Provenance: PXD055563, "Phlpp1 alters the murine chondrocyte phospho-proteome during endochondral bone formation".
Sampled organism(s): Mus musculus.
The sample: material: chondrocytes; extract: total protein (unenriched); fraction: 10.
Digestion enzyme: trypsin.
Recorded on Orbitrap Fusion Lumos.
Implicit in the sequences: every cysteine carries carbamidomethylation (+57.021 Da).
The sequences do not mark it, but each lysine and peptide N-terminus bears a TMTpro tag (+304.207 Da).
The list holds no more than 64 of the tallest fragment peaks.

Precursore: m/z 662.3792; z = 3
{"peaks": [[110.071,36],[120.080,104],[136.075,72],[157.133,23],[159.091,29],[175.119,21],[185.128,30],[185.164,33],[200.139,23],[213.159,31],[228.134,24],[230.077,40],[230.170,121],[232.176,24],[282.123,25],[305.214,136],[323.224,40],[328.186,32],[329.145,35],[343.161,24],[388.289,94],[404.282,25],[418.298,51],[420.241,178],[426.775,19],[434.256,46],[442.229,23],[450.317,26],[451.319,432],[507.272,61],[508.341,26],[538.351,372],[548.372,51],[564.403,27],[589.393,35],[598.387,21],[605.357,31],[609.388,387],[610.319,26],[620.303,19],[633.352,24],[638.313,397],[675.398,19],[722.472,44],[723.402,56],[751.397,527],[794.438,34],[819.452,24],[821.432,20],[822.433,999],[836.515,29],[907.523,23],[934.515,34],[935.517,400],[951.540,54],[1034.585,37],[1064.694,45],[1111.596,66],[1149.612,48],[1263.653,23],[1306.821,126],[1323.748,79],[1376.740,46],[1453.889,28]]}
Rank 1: N(deam)SMIALVDNLASK, very strong, 99%
Modified residues: deamidation on N1; Precursor error: -0.1 ppm; Intensity explained: 78%; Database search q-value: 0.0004; Source protein: Unconventional myosin-Id (Myo1d, Q5SYD0); Residues: 570-582; Organism: Mus musculus
Annotated peaks: {"822.433": "b5", "751.397": "b4", "451.319": "y1", "935.517": "b6", "638.313": "b3", "609.388": "y3", "538.351": "y2", "420.241": "b1", "305.214": "intact tag", "507.272": "b2", "723.402": "a4", "951.540": "y6", "1149.612": "b8", "1376.740": "b10", "722.472": "y4", "230.077": "internal-DN", "1034.585": "b7", "329.145": "internal-VDN", "794.438": "a5", "934.515": "y6-NH3", "185.164": "internal-LV-CO", "328.186": "internal-LVD", "213.159": "internal-LV", "185.128": "internal-IA", "836.515": "y5", "610.319": "a3", "343.161": "internal-DNL", "228.134": "internal-NL", "442.229": "internal-LVDN", "200.139": "internal-NL-CO", "907.523": "a6", "157.133": "internal-IA-CO", "1263.653": "b9", "620.303": "b3-H2O"}